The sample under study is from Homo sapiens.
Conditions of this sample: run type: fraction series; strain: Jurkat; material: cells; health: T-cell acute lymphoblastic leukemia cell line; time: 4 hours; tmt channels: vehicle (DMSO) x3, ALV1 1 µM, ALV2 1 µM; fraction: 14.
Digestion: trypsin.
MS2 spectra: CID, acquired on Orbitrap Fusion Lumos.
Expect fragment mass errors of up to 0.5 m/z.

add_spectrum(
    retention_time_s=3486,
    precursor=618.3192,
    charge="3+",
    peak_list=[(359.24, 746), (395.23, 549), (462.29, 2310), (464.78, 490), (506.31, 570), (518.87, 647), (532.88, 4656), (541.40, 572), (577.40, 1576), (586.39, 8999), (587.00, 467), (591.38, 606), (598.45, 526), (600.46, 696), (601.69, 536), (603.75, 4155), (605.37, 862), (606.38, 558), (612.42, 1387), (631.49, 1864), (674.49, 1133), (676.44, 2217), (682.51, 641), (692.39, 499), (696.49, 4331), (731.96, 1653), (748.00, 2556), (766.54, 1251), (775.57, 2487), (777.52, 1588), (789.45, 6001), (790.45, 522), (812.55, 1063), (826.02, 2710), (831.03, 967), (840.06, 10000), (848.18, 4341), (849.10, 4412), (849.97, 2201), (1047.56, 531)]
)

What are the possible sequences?
1. (tmt)-EFAVTMRPTEASER - 99%

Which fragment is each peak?
359.24 → b1
395.23 → y7 2+
462.29 → y4
506.31 → b2
532.88 → b7 2+
577.40 → b3
591.38 → y5
612.42 → precursor-H2O 3+
674.49 → y12 2+
676.44 → b4
692.39 → y6
696.49 → b10 2+
731.96 → b11 2+
748.00 → y13 2+
766.54 → b12-H2O 2+
775.57 → b12 2+
777.52 → b5
789.45 → y7
790.45 → y7 M+1
831.03 → b13-H2O 2+
840.06 → b13 2+
1047.56 → b7-NH3

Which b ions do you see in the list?
b1, b2, b3, b4, b5, b7, b10, b11, b12 and b13.

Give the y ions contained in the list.
y4, y5, y6, y7, y12 and y13.

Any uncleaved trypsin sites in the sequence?
Missed cleavages: none.